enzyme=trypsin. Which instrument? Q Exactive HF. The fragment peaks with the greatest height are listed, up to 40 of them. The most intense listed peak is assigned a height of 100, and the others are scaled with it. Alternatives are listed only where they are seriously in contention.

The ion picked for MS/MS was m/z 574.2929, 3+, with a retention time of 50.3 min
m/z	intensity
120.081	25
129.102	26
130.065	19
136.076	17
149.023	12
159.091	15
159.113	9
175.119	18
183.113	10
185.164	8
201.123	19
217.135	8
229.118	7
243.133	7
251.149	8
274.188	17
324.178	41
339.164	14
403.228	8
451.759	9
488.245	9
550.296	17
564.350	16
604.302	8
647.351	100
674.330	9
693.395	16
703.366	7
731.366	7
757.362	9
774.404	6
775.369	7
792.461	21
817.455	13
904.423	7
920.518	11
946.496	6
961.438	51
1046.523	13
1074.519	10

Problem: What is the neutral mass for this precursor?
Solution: That works out to 1719.857 Da: (m/z − 1.00728) × 3.

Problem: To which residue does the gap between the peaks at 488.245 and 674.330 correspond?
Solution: A residue mass of 186.079, that of tryptophan (W), matches the observed gap of 186.085.

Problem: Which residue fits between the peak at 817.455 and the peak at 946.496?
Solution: For a gap of 129.041, the match is glutamate (E), with residue mass 129.043.

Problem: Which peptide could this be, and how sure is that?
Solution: TRTEWTEGLPFEVR (very strong)

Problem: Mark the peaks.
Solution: 647.35 -> y5, 961.44 -> b8, 324.18 -> y5^2, 120.08 -> imm(F), 175.12 -> y1, 274.19 -> y2, 550.30 -> y4, 159.09 -> imm(W), 817.46 -> y7, 1046.52 -> a9, 1074.52 -> b9, 488.25 -> b4, 674.33 -> b5, 757.36 -> b6-18, 403.23 -> y3, 904.42 -> b7, 775.37 -> b6, 946.50 -> y8
Another precursor seems to contribute: EVQVEYLLR [z=2] - 229.12 -> b2, 564.35 -> y4, 693.40 -> y5, 792.46 -> y6, 920.52 -> y7